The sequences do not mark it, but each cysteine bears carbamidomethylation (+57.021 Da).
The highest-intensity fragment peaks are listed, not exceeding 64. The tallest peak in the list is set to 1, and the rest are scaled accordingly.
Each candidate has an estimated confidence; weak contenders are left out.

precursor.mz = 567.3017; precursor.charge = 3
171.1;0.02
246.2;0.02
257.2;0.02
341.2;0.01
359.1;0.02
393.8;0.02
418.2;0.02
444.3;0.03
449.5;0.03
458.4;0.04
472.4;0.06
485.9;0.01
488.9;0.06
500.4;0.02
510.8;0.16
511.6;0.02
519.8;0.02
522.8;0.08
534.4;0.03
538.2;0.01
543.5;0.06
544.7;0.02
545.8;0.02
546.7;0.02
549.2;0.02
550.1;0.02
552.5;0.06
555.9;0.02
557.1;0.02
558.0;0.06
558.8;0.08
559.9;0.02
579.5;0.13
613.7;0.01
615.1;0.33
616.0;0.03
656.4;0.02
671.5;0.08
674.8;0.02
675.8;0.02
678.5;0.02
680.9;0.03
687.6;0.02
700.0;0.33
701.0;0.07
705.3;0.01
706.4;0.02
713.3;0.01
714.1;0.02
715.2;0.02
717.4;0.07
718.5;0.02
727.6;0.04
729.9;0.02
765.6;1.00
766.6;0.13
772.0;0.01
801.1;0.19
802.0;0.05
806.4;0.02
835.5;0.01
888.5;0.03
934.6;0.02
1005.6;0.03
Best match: VAMGLAIEEPQKEER
How sure: 0.99
Alternatives: none found
Elemental formula: C72H122N20O25S | Backbone bonds with an ion: 6 of 14 | Measured neutral mass: 1698.883 Da | Residues whose order the peaks leave open: G4-L5, E8-R15
Peak assignments:
522.8  y8 2+
579.5  y9 2+
615.1  y10 2+
700.0  y12 2+
765.6  y13 2+
510.8  y13 3+
801.1  y14 2+
171.1  b2
472.4  b5

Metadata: Sample conditions: organism: Azotobacter chroococcum; strain: NCIMB 8003; material: cells. Proteolysis was carried out with trypsin. Acquisition details: instrument Orbitrap Fusion, fragmentation CID. Low-resolution MS/MS; allow 0.5 m/z on fragment masses.